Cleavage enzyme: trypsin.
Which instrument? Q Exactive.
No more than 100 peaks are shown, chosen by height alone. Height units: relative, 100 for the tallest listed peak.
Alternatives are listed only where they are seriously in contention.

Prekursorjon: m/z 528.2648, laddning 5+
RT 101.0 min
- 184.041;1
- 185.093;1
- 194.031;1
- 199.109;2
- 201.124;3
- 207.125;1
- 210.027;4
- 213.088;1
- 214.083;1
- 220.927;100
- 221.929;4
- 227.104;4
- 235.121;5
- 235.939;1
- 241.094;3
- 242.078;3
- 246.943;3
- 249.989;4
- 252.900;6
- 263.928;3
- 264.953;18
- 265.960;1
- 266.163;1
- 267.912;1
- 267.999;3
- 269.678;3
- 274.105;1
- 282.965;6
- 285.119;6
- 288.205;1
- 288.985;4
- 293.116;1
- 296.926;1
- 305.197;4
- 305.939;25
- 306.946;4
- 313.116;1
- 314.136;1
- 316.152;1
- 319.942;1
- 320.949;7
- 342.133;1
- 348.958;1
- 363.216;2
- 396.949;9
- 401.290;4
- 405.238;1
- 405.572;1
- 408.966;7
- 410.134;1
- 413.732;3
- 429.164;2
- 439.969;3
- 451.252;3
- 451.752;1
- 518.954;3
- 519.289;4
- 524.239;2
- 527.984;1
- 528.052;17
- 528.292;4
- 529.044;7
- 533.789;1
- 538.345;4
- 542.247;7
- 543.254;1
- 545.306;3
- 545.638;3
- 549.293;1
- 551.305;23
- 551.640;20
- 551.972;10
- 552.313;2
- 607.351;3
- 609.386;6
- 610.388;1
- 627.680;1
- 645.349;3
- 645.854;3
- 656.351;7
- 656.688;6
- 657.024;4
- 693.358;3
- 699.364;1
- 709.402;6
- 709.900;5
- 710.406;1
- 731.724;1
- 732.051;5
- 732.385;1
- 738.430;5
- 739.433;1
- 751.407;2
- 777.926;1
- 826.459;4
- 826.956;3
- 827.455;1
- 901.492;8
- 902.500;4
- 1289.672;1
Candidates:
- GNSADPESLDPHKTSTVYEAHILR [confident]
Calculated mass: 2636.2831 Da
Share of listed intensity explained: 31%
Bond coverage: 14 of 23
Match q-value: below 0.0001
Measured neutral mass: 2636.288 Da
Order not fixed by the main ion series: G1-D5, S8-D10, T14-S15, T16-V17, L23-R24
Peak identities: 241.09: b3-H2O, 242.08: b3-NH3, 269.68: y4++, 274.11: int. SAD, 288.21: y2, 305.20: y5++, 313.12: b4-NH3, 314.14: int. PES, 316.15: int. SLD, 342.13: int. DPE, 363.22: int. PHK, 401.29: y3, 429.16: int. DPES, 451.25: y7++, 451.75: y7++ isotope, 518.95: y13+++, 519.29: y13+++ isotope, 538.35: y4, 542.25: int. PESLD, 543.25: int. PESLD isotope, 551.31: y9++, 609.39: y5, 610.39: y5 isotope, 645.35: y11++, 645.85: y11++ isotope, 656.35: y17+++, 656.69: y17+++ isotope, 657.02: y17+++ 2nd isotope, 699.36: y18+++, 709.40: y12++, 709.90: y12++ isotope, 710.41: y12++ 2nd isotope, 731.72: y19+++, 738.43: y6, 739.43: y6 isotope, 777.93: y13++, 826.46: y14++, 826.96: y14++ isotope, 827.46: y14++ 2nd isotope, 901.49: y7, 902.50: y7 isotope, 1289.67: y11